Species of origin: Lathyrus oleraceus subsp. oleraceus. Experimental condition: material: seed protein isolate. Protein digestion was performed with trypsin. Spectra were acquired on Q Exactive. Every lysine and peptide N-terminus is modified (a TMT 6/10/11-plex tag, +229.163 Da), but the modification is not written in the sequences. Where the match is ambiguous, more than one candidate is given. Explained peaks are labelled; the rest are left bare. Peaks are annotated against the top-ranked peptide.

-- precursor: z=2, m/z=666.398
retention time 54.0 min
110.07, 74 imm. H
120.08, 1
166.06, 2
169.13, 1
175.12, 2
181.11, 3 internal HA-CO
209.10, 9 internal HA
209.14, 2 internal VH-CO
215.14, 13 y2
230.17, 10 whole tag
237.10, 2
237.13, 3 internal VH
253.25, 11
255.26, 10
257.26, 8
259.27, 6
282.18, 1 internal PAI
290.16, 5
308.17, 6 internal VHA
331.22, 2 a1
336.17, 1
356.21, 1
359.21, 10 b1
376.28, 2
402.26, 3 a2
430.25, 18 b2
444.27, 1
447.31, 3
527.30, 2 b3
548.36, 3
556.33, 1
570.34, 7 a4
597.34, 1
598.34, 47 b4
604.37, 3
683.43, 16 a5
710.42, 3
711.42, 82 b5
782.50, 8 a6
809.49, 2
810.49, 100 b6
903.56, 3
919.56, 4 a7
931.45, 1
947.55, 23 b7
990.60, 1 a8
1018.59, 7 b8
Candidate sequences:
1) EAPAIVHAVPV, probability 99%
Modifications: only the fixed ones
From protein: Cupin type-1 domain-containing protein (KIW84_024656, A0A9D5BCZ9)
Precursor neutral mass: 1330.781 Da
Specificity: one end was not made by the enzyme
Order taken from the database: P10-V11